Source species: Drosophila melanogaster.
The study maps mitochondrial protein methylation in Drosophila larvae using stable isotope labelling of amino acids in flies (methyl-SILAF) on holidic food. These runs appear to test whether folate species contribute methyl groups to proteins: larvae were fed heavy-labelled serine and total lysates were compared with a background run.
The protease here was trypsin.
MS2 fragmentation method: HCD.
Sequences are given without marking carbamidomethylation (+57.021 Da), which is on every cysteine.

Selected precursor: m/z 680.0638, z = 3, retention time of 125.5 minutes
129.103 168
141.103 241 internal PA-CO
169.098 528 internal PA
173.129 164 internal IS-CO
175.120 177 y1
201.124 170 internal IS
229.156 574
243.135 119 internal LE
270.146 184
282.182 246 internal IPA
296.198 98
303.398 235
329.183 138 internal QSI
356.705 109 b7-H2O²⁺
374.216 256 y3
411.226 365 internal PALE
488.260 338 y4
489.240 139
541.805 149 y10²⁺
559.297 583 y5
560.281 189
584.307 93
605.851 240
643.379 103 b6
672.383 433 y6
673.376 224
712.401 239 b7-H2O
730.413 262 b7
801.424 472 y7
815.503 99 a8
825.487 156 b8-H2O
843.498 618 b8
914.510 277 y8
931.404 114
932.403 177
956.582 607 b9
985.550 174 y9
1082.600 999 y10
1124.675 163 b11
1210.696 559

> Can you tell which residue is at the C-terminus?
R (arginine).

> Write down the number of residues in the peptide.
Number of residues: 19.

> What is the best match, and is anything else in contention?
KISSVQSIIPALELANAQR
Estimated confidence: firm

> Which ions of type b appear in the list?
b6, b7, b8, b9 and b11.

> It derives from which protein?
Heat shock protein 60A (Hsp60A, O02649), residues 246 to 264.

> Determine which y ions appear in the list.
y1, y3, y4, y5, y6, y7, y8, y9 and y10.